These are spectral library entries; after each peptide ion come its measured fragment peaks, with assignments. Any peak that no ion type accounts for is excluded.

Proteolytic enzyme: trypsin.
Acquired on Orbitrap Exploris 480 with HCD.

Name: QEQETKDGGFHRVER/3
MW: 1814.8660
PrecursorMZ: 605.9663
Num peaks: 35
101.072 6 a1
175.120 6 y1
230.115 4 a2
240.099 4 b2-H2O
241.082 5 b2-NH3
258.109 5 b2
369.142 5 b3-NH3
386.168 1 b3
470.745 2 y8-NH3^2
479.257 26 y8^2
498.184 1 b4-NH3
520.265 2 y13^3
520.599 3 y13^3 13C
536.771 9 y9^2
563.281 1 y14^3
592.308 1 y10-NH3^2
599.963 53 p-H2O^3
600.293 100 p-NH3^3
600.820 8 y10^2
642.336 1 y11-H2O^2
642.837 1 y11-H2O^2 13C
643.335 1 y11-H2O^2 13C2
651.341 18 y11^2
706.859 3 y12-H2O^2
715.866 13 y12^2
770.886 2 y13-H2O^2
771.383 8 y13-NH3^2
779.894 17 y13^2
812.385 2 b14-H2O^2
835.909 2 y14-NH3^2
841.374 2 b7-H2O
842.360 3 b7-NH3
844.416 4 y14^2
859.385 1 b7
957.509 1 y8
Confidence in the match: very high, 99%